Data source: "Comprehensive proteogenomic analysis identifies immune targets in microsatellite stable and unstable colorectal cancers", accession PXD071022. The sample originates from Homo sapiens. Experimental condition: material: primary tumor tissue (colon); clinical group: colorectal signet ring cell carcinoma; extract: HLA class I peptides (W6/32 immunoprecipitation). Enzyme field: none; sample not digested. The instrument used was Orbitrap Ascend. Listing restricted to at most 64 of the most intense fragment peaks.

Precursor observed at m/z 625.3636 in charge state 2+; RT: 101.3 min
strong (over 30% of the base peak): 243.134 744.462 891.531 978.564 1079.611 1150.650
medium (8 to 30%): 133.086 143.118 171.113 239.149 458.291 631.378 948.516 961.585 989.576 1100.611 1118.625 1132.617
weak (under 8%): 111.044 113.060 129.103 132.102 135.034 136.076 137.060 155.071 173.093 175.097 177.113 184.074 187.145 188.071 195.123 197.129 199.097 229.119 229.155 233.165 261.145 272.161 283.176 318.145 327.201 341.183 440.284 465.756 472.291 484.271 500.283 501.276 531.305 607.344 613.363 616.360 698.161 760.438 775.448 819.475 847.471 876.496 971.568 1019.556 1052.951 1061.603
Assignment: VATSFIRTIEL
P(correct): 99%
Mods: none
Calculated mass: 1248.7078 Da
Precursor error: +3.9 ppm
Bond coverage: 10 of 10
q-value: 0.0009
From protein: PCNA-interacting partner (PARPBP, Q9NWS1)
Residues: 223-233
Precursor neutral mass: 1248.713 Da
Ions assigned:
mz,ion
132.102,y1
143.118,a2
171.113,b2
173.093,internal-AT
243.134,y2-18
261.145,y2
272.161,b3
341.183,b4-18
500.283,internal-RTIE
531.305,y9-18^2
613.363,y5-18
616.360,prec-18^2
631.378,y5
744.462,y6
775.448,b7
876.496,b8
891.531,y7
961.585,a9
971.568,b9-18
978.564,y8
989.576,b9
1061.603,y9-18
1079.611,y9
1100.611,b10-18
1118.625,b10
1150.650,y10